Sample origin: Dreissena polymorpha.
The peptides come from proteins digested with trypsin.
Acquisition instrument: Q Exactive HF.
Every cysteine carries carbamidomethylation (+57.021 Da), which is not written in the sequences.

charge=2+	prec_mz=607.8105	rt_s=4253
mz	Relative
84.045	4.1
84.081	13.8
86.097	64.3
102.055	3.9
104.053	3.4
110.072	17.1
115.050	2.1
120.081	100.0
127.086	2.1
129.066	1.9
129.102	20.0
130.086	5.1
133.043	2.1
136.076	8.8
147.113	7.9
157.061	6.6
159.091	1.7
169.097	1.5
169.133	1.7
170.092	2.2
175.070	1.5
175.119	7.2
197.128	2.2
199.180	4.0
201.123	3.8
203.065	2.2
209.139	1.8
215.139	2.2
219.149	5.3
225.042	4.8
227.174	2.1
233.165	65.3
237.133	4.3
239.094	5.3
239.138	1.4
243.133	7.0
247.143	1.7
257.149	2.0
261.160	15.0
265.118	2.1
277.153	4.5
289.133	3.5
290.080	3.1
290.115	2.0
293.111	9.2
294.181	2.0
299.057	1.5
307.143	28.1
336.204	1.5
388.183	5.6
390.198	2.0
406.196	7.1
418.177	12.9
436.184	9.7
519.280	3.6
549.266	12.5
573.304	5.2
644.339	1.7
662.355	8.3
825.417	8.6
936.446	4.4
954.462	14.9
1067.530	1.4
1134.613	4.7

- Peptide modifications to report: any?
  Nope.

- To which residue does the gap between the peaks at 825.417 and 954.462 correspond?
  The spacing of 129.045 matches glutamate (E), whose residue mass is 129.043.

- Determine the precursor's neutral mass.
  It is 1213.606 Da, since (m/z − 1.00728) × 2 gives that value.

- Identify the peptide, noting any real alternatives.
  * FIEYLLECK (prob. 0.99)

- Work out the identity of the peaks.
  [(147.11, "y1"), (307.14, "y2"), (436.18, "y3"), (549.27, "y4"), (662.36, "y5"), (825.42, "y6"), (954.46, "y7"), (261.16, "b2"), (390.20, "b3"), (129.10, "y1-H2O"), (130.09, "y1-NH3"), (289.13, "y2-H2O"), (290.12, "y2-NH3"), (418.18, "y3-H2O"), (644.34, "y5-H2O"), (936.45, "y7-H2O"), (233.17, "a2"), (199.18, "LL-CO internal"), (215.14, "IE-CO internal"), (227.17, "LL internal"), (243.13, "IE internal"), (265.12, "EY-CO internal"), (277.15, "YL internal"), (290.08, "EC internal"), (293.11, "EY internal"), (406.20, "IEY internal"), (519.28, "IEYL internal"), (84.05, "Imm-E-H2O"), (84.08, "Imm-K-NH3"), (86.10, "Imm-L/I"), (102.06, "Imm-E"), (120.08, "Imm-F"), (133.04, "Imm-C(cam)"), (136.08, "Imm-Y")]

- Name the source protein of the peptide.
  Vacuolar protein sorting-associated protein 41 homolog (DPMN_060078, A0A9D4C4Y4), residues 421 to 429.

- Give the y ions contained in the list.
  y1, y2, y3, y4, y5, y6 and y7.